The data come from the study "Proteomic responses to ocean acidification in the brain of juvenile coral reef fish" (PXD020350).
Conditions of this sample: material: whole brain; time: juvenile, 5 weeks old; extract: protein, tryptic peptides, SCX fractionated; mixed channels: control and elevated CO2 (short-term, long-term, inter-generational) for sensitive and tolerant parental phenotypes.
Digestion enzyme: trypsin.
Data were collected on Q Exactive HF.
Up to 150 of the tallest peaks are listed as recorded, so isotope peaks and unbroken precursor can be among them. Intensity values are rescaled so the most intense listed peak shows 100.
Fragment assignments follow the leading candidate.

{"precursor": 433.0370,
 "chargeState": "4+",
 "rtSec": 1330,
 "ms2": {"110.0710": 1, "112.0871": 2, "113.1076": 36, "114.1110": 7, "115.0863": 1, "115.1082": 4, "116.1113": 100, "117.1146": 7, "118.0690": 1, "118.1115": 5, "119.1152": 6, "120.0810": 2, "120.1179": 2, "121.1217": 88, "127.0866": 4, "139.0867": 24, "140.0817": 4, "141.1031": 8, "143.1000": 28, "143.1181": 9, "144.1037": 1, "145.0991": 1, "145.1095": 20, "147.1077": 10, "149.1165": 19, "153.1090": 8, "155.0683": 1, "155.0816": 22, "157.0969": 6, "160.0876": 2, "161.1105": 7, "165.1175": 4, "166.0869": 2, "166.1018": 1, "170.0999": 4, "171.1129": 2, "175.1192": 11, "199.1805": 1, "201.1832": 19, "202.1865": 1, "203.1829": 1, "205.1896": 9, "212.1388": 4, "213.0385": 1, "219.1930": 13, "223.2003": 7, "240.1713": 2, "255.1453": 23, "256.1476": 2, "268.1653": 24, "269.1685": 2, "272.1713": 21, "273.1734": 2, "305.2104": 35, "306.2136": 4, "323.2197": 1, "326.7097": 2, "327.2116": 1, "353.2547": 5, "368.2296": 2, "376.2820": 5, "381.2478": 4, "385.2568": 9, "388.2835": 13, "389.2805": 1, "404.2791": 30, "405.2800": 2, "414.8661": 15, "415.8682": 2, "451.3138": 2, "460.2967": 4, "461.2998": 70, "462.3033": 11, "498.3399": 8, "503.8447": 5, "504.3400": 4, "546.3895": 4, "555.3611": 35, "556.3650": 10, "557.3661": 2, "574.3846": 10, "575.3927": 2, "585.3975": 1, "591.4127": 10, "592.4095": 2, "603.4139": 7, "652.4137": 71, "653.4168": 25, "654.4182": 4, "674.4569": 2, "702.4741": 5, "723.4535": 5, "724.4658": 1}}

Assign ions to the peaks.
y1 +R: 175.1192
y2 +P: 272.1713
y3 +I: 385.2568
y4 +I: 498.3399
y5 +G: 555.3611
y6 +P: 652.4137
y6²⁺: 326.7097
y7 +A: 723.4535
b1 +(+304.21)-V: 404.2791
b2 +G: 461.2998
b3 +L: 574.3846
b4²⁺ +K(+304.21): 503.8447
y2-NH3: 255.1453
y3-NH3: 368.2296
a1: 376.2820
a3: 546.3895
int. PG-CO: 127.0866
int. GL-CO: 143.1181
int. PG: 155.0816
int. GL: 171.1129
int. PGI: 268.1653
int. PGII: 381.2478
int. GLK(+304.21): 603.4139
imm R-NH3: 112.0871
whole tag: 305.2104
tag reporter: 113.1076
tag reporter: 114.1110
tag reporter: 115.1082
tag reporter: 116.1113
tag reporter: 117.1146
tag reporter: 118.1115
tag reporter: 119.1152
tag reporter: 120.1179
tag reporter: 121.1217
y2-NH3 13C: 256.1476
int. PGI 13C: 269.1685
y2 13C: 273.1734
whole tag 13C: 306.2136
y6²⁺ 13C: 327.2116
b1 13C: 405.2800
b2 13C: 462.3033
y5 13C: 556.3650
y5 13C2: 557.3661
b3 13C: 575.3927
y6 13C: 653.4168
y6 13C2: 654.4182

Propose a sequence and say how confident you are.
(+304.21)-VGLK(+304.21)APGIIPR
Confidence: very high

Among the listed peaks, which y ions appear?
y1, y2, y3, y4, y5, y6 and y7.